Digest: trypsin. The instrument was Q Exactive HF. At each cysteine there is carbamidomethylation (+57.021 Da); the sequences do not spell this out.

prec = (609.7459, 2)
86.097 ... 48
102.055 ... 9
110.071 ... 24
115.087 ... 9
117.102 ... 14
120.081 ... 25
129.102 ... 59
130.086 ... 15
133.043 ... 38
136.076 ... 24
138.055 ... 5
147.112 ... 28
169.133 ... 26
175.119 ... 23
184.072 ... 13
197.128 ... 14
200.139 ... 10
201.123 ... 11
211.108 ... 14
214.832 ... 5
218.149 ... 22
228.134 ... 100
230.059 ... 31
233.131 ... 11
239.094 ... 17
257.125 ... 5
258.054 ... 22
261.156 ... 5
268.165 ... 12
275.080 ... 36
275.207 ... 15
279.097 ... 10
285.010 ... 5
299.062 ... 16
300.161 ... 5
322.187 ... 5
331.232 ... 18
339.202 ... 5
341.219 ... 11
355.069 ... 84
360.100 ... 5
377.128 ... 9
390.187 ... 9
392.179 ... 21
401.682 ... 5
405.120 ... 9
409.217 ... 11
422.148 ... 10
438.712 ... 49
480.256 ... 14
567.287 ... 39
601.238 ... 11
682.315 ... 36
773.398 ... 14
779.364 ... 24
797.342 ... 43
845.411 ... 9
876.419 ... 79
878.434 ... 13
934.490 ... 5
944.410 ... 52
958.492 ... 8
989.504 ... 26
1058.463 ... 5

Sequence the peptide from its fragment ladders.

Neutral mass 1217.477 Da (precursor m/z 609.7459, 2+).

Reading from the C-terminal end, the y series starts at water plus a proton (19.018):
y1 175.119: +156.101 = R
y2 322.187: +147.068 = F
y3 409.217: +87.030 = S
y4 480.256: +71.039 = A
y5 567.287: +87.031 = S
y6 682.315: +115.028 = D
y7 797.342: +115.027 = D
y8 944.410: +147.068 = F
Gap from the last y ion to MH+: 274.07 = a gap consistent with C(+57.02) + N

b series | from N-terminus | start H+ (1.007):
b2 275.080: +274.073 = a gap consistent with C(+57.02) + N
b3 422.148: +147.068 = F

From these steps alone: <gap 274.073>FDDSASFR.

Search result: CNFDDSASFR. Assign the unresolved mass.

Gap 274.073 -> C[Carbamidomethyl]N (274.074)
The peptide's calculated mass is 1217.477 Da.

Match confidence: almost certain
What each peak is:
- y8, 944.410
- y7, 797.342
- y5, 567.287
- a1, 133.043
- b2, 275.080
- y6, 682.315
- Imm-F, 120.081
- y1, 175.119
- b2-NH3, 258.054
- y4, 480.256
- y3, 409.217
- b3, 422.148
- b3-NH3, 405.120
- y2, 322.187